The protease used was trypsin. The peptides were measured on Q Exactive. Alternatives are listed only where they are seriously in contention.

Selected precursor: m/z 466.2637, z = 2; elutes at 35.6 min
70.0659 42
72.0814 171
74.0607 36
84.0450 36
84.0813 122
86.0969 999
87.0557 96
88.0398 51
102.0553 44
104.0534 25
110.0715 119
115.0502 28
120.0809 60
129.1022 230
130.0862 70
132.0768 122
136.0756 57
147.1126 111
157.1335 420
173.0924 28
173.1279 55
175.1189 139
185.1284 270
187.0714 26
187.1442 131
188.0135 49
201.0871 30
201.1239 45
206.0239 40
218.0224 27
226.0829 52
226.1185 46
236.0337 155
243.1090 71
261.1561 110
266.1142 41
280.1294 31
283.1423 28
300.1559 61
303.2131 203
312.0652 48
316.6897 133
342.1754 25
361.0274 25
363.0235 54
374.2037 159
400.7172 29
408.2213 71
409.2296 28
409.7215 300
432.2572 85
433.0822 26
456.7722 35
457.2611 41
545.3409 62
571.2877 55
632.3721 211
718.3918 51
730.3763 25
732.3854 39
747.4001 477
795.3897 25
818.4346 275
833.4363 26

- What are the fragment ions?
  84.05: E-H2O immonium
84.08: K-NH3 immonium
86.10: L/I immonium
88.04: D immonium
102.06: E immonium
157.13: a2
173.13: internal SL-CO
175.12: y1
185.13: b2
187.07: internal AD
201.12: internal SL
300.16: b3
303.21: y2
316.69: y5^2+
374.20: y6^2+
400.72: y7-H2O^2+
409.72: y7^2+
432.26: y3
457.26: precursor-H2O^2+
545.34: y4
632.37: y5
730.38: y6-NH3
747.40: y6
818.43: y7

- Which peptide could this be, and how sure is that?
  LADSLEKR
Confidence in the match: 0.99
Competing matches: none close

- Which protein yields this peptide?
  RNA helicase (LOC104237112, A0A1U7XSN0, Nicotiana sylvestris), residues 115 to 122 (other genes whose proteins hold it: 1).